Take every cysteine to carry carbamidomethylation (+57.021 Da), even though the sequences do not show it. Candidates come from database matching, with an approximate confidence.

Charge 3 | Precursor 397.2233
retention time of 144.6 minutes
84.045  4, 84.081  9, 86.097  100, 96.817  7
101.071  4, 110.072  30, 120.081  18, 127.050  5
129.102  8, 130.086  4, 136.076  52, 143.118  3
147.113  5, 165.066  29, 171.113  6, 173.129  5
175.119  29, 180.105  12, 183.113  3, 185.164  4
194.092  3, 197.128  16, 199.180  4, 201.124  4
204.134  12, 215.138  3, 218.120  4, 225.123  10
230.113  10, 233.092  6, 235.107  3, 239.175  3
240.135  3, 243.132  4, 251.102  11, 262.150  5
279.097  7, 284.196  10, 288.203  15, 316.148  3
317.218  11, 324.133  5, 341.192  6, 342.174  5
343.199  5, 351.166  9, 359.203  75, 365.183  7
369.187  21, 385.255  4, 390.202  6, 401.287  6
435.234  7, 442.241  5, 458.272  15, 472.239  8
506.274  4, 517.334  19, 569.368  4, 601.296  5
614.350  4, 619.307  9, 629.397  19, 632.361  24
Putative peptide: TQLEFIVPSR (high)
Chemical formula: C54H88N14O16
Mass error: -1.8 ppm
Intensity explained: 42%
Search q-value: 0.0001
Order taken from the database: T1-Q2
Peak labels: 84.045 [E-H2O immonium], 86.097 [L/I immonium], 101.071 [Q immonium], 120.081 [F immonium], 175.119 [y1], 180.105 [y3^2+], 230.113 [b2], 262.150 [y2], 341.192 [y3-H2O], 342.174 [y3-NH3], 343.199 [b3], 359.203 [y3], 390.202 [internal LEF], 458.272 [y4], 472.239 [b4], 601.296 [b5-H2O], 619.307 [b5]

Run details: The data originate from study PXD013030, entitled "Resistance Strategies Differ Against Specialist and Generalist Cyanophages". Sample conditions: organism: Synechococcus; treatment: cyanophage infection. Enzymatic digestion was performed using trypsin. Fragmentation: HCD; instrument: Q Exactive.